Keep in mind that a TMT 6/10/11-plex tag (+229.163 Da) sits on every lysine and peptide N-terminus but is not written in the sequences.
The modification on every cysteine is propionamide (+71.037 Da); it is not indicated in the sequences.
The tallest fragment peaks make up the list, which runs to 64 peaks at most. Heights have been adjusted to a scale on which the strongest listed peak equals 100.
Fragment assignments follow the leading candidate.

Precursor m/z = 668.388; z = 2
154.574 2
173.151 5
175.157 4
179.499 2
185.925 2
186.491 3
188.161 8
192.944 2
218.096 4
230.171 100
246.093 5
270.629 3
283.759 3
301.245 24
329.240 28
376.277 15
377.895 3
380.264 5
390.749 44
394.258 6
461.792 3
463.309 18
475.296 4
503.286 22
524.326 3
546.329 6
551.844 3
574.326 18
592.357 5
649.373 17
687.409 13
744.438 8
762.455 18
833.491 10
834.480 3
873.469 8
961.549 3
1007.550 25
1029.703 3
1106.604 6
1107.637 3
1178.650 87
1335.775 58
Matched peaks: 376.277 y1 +K, 463.309 y2 +S, 592.357 y3 +E, 649.373 y4 +G, 762.455 y5 +L, 833.491 y6 +A, 1007.550 y7 +C, 329.240 b1 +V, 503.286 b2 +C, 574.326 b3 +A, 687.409 b4 +L, 744.438 b5 +G, 873.469 b6 +E, 301.245 a1, 475.296 a2, 546.329 a3, 1335.775 precursor, 230.171 tag ion
Candidate peptides:
* VCALGESK: almost certain
Modified residues: only the fixed ones | Chemical formula: C52[13C]8H104N12[15N]2O17S | Calculated mass: 1334.7634 Da | Bond coverage: 7 of 7 | Taxon: Mus musculus | Order not fixed by the main ion series: none

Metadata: Source organism: Mus musculus. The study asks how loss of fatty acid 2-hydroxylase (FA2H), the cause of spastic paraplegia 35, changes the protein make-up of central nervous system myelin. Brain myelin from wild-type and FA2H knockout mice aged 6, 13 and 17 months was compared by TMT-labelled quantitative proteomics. Experimental condition: material: brain myelin; mixed conditions: wild type and FA2H knockout at 6, 13 and 17 months. Enzyme used for proteolysis: trypsin. Recorded on LTQ Orbitrap Velos. The software merged each recognised isotope cluster into one peak at charge 1.